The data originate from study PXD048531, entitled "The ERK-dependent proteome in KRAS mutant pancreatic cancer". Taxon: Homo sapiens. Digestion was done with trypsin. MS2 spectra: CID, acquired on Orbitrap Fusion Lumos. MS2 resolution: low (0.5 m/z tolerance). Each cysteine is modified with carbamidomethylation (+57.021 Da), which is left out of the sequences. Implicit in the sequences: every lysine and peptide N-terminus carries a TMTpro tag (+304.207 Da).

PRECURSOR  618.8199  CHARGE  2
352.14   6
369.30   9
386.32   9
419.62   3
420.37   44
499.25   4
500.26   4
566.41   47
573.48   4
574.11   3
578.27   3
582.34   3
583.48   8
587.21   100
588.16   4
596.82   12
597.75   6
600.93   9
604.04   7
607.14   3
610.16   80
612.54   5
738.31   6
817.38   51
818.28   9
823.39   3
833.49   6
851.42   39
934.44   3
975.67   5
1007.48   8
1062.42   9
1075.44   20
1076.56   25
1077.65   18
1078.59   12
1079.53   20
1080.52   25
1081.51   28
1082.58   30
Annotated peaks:
  386.32 y3 +PNR
  499.25 y4 +L
  817.38 y7 +CGT
  420.37 b1 +D
  738.31 b4 +CGT
  851.42 b5 +L
  1062.42 b7 +PN
  369.30 y3-NH3
  582.34 y5-H2O
  833.49 b5-H2O
  823.39 a5
  610.16 p-H2O^2+
  818.28 y7 isotope
ID: DCGTLPNR
Reliability: 95%
PTMs: only the fixed ones
Theoretical neutral mass: 1235.6253 Da
Share of listed intensity explained: 39%
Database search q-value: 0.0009
Residues whose order the peaks leave open: C2-T4, P6-N7